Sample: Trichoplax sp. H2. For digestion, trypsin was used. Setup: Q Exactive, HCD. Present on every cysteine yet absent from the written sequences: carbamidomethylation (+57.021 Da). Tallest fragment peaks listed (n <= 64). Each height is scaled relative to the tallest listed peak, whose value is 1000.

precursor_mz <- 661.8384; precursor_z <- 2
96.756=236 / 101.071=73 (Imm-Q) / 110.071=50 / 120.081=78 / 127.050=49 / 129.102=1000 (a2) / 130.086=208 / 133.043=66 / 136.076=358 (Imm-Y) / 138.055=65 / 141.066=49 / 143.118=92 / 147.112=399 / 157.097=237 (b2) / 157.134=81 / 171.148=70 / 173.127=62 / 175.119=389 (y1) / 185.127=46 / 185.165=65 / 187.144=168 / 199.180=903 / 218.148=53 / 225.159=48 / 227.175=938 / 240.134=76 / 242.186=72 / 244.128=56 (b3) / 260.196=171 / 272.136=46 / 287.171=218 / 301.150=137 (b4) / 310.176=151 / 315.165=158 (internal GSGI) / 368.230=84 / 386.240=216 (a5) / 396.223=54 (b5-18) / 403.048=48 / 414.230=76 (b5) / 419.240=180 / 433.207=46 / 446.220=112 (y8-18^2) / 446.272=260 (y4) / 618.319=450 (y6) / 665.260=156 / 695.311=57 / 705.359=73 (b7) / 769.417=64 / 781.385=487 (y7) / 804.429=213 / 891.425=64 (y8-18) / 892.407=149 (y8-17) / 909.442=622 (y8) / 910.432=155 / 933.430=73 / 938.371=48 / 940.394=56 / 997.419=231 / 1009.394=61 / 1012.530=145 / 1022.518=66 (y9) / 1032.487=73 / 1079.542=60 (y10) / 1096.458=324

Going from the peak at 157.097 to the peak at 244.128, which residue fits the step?
Taking the difference yields 87.031, in agreement with serine (S), residue mass 87.032.

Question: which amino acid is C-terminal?
R, arginine.

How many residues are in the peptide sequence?
It contains 13 residues.

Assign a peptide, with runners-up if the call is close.
VGSGIQYGDGTIR
Est. probability: 0.99
Alternative assignments: n/a

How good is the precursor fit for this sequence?
The calculated m/z equals 661.8386; accordingly, the error equals -0.3 ppm.

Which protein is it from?
small monomeric GTPase (TRIADDRAFT_59761, B3S6C9, Trichoplax adhaerens), residues 184 to 196.

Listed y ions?
y1, y4, y6, y7, y8, y9 and y10.